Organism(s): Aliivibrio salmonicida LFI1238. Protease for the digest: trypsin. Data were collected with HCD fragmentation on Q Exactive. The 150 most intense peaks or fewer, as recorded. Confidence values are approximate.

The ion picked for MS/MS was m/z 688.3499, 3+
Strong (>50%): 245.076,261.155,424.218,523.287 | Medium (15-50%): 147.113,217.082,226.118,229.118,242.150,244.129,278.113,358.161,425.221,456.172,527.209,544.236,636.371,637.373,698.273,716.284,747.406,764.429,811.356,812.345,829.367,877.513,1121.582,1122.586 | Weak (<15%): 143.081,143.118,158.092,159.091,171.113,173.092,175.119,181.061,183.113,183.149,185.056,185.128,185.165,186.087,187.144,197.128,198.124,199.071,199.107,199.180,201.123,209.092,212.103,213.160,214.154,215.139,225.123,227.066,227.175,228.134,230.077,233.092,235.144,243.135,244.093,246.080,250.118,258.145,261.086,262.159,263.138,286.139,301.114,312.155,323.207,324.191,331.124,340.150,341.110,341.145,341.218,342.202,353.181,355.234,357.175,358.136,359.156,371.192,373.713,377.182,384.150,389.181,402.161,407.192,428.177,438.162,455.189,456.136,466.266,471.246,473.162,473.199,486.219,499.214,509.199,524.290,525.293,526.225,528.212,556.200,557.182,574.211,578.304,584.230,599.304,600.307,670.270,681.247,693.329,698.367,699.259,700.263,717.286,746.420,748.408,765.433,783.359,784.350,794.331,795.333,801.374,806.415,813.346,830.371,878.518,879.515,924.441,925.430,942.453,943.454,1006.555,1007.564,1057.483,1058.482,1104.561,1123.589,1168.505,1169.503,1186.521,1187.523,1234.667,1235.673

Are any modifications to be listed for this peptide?
No modifications to list.

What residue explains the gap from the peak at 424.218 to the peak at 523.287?
That is a gap of 99.069, so it matches valine (V) (residue mass 99.068).

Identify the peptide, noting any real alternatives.
AATDNAGDIIDELQLVYNK
How sure: high

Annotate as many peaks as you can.
147.113 y1+, 261.155 y2+, 424.218 y3+, 523.287 y4+, 636.371 y5+, 764.429 y6+, 877.513 y7+, 1006.555 y8+, 1121.582 y9+, 1234.667 y10+, 143.081 b2+, 244.129 b3+, 359.156 b4+, 473.199 b5+, 544.236 b6+, 716.284 b8+, 829.367 b9+, 942.453 b10+, 1057.483 b11+, 1186.521 b12+, 407.192 y3-NH3+, 747.406 y6-NH3+, 1104.561 y9-NH3+, 226.118 b3-H2O+, 341.145 b4-H2O+, 455.189 b5-H2O+, 456.172 b5-NH3+, 526.225 b6-H2O+, 527.209 b6-NH3+, 584.230 b7-NH3+, 698.273 b8-H2O+, 699.259 b8-NH3+, 811.356 b9-H2O+, 812.345 b9-NH3+, 924.441 b10-H2O+, 925.430 b10-NH3+, 1168.505 b12-H2O+, 1169.503 b12-NH3+, 801.374 a9+, 158.092 internal NA-CO, 173.092 internal AT, 185.165 internal LV-CO, 186.087 internal NA, 199.071 internal TD-H2O, 199.180 internal II-CO, 201.123 internal DI-CO, 213.160 internal LV, 214.154 internal LQ-CO, 215.139 internal EL-CO, 217.082 internal TD, 225.123 internal EL-H2O, 227.066 internal DE-H2O, 227.175 internal II, 229.118 internal DI, 230.077 internal DN, 235.144 internal VY-CO, 242.150 internal LQ, 243.135 internal EL, 244.093 internal AGD, 245.076 internal DE, 250.118 internal YN-CO, 263.138 internal VY, 278.113 internal YN, 286.139 internal GDI, 301.114 internal DNA, 331.124 internal TDN, 340.150 internal IDE-H2O, 341.218 internal QLV, 342.202 internal DII, 353.181 internal ELQ-H2O, 355.234 internal LQL, 357.175 internal AGDI, 358.136 internal DNAG, 358.161 internal IDE, 371.192 internal ELQ, 377.182 internal VYN, 402.161 internal ATDN, 471.246 internal IIDE, 486.219 internal DELQ, 246.080 internal DE isotope, 262.159 y2+ isotope, 425.221 y3+ isotope, 524.290 y4+ isotope, 525.293 y4+ 2nd isotope, 528.212 b6-NH3+ isotope, 637.373 y5+ isotope, 700.263 b8-NH3+ isotope, 717.286 b8+ isotope, 748.408 y6-NH3+ isotope, 765.433 y6+ isotope, 813.346 b9-NH3+ isotope, 830.371 b9+ isotope, 878.518 y7+ isotope, 879.515 y7+ 2nd isotope, 943.454 b10+ isotope, 1007.564 y8+ isotope, 1058.482 b11+ isotope, 1122.586 y9+ isotope, 1123.589 y9+ 2nd isotope, 1187.523 b12+ isotope, 1235.673 y10+ isotope

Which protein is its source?
ATP synthase gamma chain (atpG, B6EHG5), residues 250 to 268.